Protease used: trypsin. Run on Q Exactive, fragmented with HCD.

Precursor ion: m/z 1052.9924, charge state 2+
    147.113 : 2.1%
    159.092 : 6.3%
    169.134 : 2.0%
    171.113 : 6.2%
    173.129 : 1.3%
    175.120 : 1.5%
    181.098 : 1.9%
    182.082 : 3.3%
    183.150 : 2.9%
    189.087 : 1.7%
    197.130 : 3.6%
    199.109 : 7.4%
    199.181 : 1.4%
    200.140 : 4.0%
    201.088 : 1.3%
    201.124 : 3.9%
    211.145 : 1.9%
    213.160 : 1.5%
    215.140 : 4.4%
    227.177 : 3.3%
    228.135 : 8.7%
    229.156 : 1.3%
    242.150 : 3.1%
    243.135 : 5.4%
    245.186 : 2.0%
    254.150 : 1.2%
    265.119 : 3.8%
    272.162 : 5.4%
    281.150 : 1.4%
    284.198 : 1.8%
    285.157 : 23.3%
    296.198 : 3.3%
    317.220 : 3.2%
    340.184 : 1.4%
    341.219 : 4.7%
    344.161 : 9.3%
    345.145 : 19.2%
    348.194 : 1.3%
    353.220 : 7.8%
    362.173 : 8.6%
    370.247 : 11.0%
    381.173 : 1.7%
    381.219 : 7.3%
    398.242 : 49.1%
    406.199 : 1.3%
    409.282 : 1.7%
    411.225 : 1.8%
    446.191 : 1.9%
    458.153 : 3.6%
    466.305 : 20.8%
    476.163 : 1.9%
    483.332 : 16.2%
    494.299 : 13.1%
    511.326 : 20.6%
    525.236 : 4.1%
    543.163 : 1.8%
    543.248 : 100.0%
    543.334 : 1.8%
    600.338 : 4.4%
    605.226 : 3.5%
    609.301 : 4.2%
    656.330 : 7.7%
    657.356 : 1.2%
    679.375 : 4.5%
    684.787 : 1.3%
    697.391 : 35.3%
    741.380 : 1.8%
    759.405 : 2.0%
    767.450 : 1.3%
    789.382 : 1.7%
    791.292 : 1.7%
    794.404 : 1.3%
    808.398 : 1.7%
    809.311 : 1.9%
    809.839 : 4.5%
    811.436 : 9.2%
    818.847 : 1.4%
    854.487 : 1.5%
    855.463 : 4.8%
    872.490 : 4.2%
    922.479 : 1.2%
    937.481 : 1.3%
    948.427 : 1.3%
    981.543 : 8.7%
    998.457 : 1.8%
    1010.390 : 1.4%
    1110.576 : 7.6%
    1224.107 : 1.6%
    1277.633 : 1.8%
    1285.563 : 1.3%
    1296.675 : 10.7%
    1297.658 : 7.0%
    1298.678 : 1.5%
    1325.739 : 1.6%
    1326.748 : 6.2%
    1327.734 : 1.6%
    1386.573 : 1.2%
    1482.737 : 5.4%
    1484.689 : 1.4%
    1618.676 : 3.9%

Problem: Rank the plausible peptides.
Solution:
#1 TSDGDFWWEGLNPPADGIK - almost certain, 99%

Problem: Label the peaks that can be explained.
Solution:
147.113 y(1)
159.092 immonium W
189.087 b(2)
317.220 y(3)
458.153 b(5)-H2O
476.163 b(5)
600.338 y(6)
605.226 b(6)-H2O
679.375 y(7)-H2O
697.391 y(7)
791.292 b(7)-H2O
794.404 y(8)-NH3
809.311 b(7)
811.436 y(8)
981.543 y(10)
1110.576 y(11)
1296.675 y(12)
1482.737 y(13)